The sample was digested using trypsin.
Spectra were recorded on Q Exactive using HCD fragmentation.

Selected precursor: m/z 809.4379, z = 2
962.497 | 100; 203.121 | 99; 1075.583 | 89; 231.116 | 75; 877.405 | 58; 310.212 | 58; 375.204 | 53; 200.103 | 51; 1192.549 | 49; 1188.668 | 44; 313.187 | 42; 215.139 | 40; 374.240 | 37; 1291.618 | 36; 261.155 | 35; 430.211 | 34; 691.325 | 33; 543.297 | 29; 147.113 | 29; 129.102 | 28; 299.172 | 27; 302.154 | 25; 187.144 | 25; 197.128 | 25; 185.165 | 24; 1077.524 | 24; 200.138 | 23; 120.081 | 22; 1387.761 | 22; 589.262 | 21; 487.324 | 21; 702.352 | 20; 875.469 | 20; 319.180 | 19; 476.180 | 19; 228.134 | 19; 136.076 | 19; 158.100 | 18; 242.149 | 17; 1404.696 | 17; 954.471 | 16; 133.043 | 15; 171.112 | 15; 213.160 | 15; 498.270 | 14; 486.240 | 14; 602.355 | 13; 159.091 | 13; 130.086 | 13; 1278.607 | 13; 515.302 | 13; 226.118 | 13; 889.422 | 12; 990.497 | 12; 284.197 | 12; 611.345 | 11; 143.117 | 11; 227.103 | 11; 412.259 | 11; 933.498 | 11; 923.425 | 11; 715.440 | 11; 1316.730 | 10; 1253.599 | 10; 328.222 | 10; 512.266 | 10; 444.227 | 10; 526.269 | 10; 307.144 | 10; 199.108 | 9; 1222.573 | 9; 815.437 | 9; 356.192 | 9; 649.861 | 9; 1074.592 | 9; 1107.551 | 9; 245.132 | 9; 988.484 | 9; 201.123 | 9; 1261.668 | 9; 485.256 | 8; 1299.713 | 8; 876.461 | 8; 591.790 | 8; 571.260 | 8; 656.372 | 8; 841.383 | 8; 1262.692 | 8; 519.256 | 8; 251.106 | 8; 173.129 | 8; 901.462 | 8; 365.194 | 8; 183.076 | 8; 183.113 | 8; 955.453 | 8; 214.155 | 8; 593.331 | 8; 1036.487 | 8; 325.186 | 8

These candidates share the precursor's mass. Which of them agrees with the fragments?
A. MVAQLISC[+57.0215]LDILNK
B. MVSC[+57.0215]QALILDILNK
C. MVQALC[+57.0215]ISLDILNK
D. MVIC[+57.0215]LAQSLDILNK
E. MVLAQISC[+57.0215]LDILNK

Answer: A
Matched b and y ions: 16 for A, 8 for B, 12 for C, 8 for D and 13 for E.

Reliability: near certain
Annotation:
129.10: y1-18
130.09: y1-17
133.04: imm. C(cam)
147.11: y1
203.12: a2
231.12: b2
261.16: y2
299.17: int(VAQ)
302.15: b3
313.19: int(AQL)
374.24: y3
430.21: b4
476.18: int(SC[+57.0215]LD)
487.32: y4
515.30: a5
526.27: b5-17
543.30: b5
602.36: y5
649.86: y11-18^2
715.44: y6
875.47: y7
962.50: y8
1075.58: y9
1188.67: y10
1316.73: y11
1387.76: y12
Another precursor seems to contribute: LTIVDSIWGMQPMK, 2+, precursor 809.91. Ions: b2 215.14, b3 328.22, y3 375.20, y6 691.33, y7 877.41, y8 990.50, y9 1077.52, y10 1192.55, y11 1291.62, y12 1404.70